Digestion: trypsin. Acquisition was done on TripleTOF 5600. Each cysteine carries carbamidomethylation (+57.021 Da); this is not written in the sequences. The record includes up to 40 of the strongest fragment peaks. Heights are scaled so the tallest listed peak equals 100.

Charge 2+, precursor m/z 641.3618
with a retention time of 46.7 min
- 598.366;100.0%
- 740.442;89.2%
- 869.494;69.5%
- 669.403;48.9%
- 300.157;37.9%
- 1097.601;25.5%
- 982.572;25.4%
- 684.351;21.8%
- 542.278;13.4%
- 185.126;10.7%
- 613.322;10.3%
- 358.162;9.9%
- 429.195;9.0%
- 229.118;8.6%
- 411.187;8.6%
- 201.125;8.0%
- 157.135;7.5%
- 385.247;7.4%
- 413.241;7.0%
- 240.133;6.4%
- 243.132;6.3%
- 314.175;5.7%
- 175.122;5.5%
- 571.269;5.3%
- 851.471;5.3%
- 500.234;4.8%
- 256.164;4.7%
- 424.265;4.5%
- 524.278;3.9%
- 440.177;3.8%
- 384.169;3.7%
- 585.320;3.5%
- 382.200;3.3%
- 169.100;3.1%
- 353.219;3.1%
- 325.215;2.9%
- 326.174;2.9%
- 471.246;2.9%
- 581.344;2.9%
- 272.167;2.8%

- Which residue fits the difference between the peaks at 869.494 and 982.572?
  The spacing of 113.078 matches leucine or isoleucine (L/I), whose residue mass is 113.084.

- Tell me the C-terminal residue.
  R (arginine).

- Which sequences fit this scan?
  1. LADLEAAPAALAR, probability 0.99

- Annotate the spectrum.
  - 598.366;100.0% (y_6)
- 740.442;89.2% (y_8)
- 869.494;69.5% (y_9)
- 669.403;48.9% (y_7)
- 300.157;37.9% (b_3)
- 1097.601;25.5% (y_11)
- 982.572;25.4% (y_10)
- 684.351;21.8% (b_7)
- 542.278;13.4% (b_5)
- 185.126;10.7% (b_2)
- 613.322;10.3% (b_6)
- 358.162;9.9% (DLE internal)
- 429.195;9.0% (?)
- 229.118;8.6% (DL internal)
- 411.187;8.6% (?)
- 201.125;8.0% (DL-CO internal)
- 157.135;7.5% (a_2)
- 385.247;7.4% (a_4)
- 413.241;7.0% (b_4)
- 240.133;6.4% (AAP internal)
- 243.132;6.3% (?)
- 314.175;5.7% (LEA internal)
- 175.122;5.5% (y_1)
- 571.269;5.3% (?)
- 851.471;5.3% (y_9-H2O)
- 500.234;4.8% (?)
- 256.164;4.7% (?)
- 424.265;4.5% (?)
- 524.278;3.9% (b_5-H2O)
- 440.177;3.8% (?)
- 384.169;3.7% (?)
- 585.320;3.5% (?)
- 382.200;3.3% (?)
- 169.100;3.1% (?)
- 353.219;3.1% (PAAL internal)
- 325.215;2.9% (?)
- 326.174;2.9% (?)
- 471.246;2.9% (?)
- 581.344;2.9% (y_6-NH3)
- 272.167;2.8% (?)

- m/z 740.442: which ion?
  The signal at m/z 740.442 is annotated y_8: the last 8 residues (AAPAALAR), charge 1+.

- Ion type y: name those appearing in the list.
  y1, y6, y7, y8, y9, y10 and y11.

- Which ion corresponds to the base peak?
  You are looking at y_6 at m/z 598.366, which corresponds to the last 6 residues (PAALAR), charge 1+.

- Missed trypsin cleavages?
  Count: 0.